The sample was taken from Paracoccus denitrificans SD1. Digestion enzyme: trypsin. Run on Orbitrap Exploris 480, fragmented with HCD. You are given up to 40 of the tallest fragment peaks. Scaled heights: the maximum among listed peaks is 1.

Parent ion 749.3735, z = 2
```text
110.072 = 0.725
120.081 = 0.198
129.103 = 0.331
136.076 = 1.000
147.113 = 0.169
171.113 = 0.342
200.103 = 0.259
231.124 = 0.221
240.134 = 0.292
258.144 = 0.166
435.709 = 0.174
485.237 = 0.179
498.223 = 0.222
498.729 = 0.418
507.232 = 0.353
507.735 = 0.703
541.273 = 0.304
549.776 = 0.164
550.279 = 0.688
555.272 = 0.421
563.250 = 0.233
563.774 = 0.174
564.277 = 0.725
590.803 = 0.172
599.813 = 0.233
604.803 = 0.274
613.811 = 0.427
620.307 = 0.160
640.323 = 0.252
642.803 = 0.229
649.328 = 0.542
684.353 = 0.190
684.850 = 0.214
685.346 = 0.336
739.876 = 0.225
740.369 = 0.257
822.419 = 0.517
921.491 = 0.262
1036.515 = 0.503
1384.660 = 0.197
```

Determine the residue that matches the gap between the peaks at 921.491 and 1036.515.
It works out to 115.024, which fits aspartate (D) (residue mass 115.027).

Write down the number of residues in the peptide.
13 residues long.

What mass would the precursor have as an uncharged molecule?
1496.732 Da, calculated as (m/z − 1.00728) × 2.

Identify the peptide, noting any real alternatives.
IGYQDVGSWTLMK [high, 99%]

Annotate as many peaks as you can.
136.076  imm. Y
822.419  y7
1036.515  y9
171.113  b2
129.103  y1-18
921.491  y8
740.369  prec-18^2+
1384.660  y12
147.113  y1

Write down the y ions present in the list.
y1, y7, y8, y9 and y12.

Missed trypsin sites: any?
Missed sites: 0.

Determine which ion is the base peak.
The ion imm. Y accounts for m/z 136.076: the immonium ion of tyrosine.